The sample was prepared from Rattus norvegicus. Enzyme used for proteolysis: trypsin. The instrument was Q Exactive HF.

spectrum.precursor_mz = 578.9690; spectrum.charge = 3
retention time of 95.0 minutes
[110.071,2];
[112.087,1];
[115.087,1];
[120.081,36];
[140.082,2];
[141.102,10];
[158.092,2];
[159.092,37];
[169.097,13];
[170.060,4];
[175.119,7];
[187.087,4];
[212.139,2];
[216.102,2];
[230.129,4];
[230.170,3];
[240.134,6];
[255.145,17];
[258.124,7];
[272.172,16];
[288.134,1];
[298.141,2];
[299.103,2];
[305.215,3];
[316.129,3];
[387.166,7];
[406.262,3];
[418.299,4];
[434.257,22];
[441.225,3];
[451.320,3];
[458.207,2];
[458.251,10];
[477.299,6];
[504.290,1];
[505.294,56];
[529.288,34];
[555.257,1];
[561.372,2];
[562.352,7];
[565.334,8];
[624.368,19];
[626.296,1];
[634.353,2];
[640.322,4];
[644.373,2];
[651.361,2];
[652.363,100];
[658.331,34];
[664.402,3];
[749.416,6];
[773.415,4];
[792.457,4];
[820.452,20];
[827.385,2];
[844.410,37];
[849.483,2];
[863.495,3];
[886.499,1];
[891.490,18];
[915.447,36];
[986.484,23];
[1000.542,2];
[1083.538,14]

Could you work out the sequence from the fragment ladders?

The precursor, m/z 578.9690 with charge state 3+, has neutral mass 1733.885 Da.

y series, C-terminal end first, starting from the mass of water plus a proton (19.018):
y1 175.119: +156.101 = R
y2 272.172: +97.053 = P
y3 458.251: +186.079 = W
y4 529.288: +71.037 = A
y5 658.331: +129.043 = E
y6 844.410: +186.079 = W
y7 915.447: +71.037 = A
y8 986.484: +71.037 = A
y9 1083.538: +97.054 = P
Delta mass, final y ion to intact peptide (MH+): 651.35 = an unresolved gap

b ladder, read from the N-terminal end, beginning with a proton (1.007):
b1 434.257: +433.250 = E with the terminal +304.21
b2 505.294: +71.037 = A
b3 652.363: +147.069 = F
b4 749.416: +97.053 = P
b5 820.452: +71.036 = A
b6 891.490: +71.038 = A

Peptide matched to the spectrum: (+304.21)-EAFPAAWEAWPR, computed mass 1733.885 Da.

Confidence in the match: 99%
Peak assignments:
652.363: b3
505.294: b2
844.410: y6
159.092: imm. W
915.447: y7
120.081: imm. F
529.288: y4
658.331: y5
986.484: y8
434.257: b1
820.452: b5
624.368: a3
891.490: b6
255.145: y2-NH3
272.172: y2
1083.538: y9
169.097: internal PA
141.102: internal PA-CO
458.251: y3
175.119: y1
258.124: internal AW
387.166: internal AWE
749.416: b4
240.134: internal PAA
477.299: a2
640.322: y5-H2O
792.457: a5
230.129: internal AW-CO
305.215: whole tag
316.129: internal WE
441.225: y3-NH3
863.495: a6
406.262: a1
458.207: internal AAWE
634.353: b3-H2O
158.092: y1-NH3
827.385: y6-NH3
626.296: internal PAAWEA
555.257: internal PAAWE
112.087: imm. R-NH3
288.134: internal WE-CO